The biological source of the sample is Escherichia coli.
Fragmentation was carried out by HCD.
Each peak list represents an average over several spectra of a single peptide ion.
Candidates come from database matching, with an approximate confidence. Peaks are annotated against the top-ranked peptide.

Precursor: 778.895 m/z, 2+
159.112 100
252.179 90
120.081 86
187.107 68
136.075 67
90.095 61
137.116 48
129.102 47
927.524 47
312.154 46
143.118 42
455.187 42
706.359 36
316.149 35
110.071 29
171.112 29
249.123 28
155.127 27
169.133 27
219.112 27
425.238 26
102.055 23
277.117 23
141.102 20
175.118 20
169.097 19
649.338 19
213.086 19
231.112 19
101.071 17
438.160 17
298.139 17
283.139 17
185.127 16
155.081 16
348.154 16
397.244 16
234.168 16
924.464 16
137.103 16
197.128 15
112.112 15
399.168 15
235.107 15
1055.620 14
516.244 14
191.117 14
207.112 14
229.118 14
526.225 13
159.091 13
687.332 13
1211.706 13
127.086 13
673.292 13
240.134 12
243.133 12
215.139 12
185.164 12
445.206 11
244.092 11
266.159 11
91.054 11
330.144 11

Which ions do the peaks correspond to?
102.055 → immonium E
120.081 → immonium F
137.116 → y1-H2O
155.127 → y1
159.112 → a2
169.097 → b2-H2O
187.107 → b2
234.168 → y2-H2O
252.179 → y2
283.139 → PAN internal
298.139 → b3-H2O
316.149 → b3
330.144 → EFA-H2O internal
348.154 → EFA internal
445.206 → b4-H2O
516.244 → b5-H2O
649.338 → y6
706.359 → y7
924.464 → y9

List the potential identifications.
SVEFAVFAGPANDPK(+8) - very high, 99%

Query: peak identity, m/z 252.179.
The signal at m/z 252.179 is annotated y2: the last 2 residues (PK), charge 1+.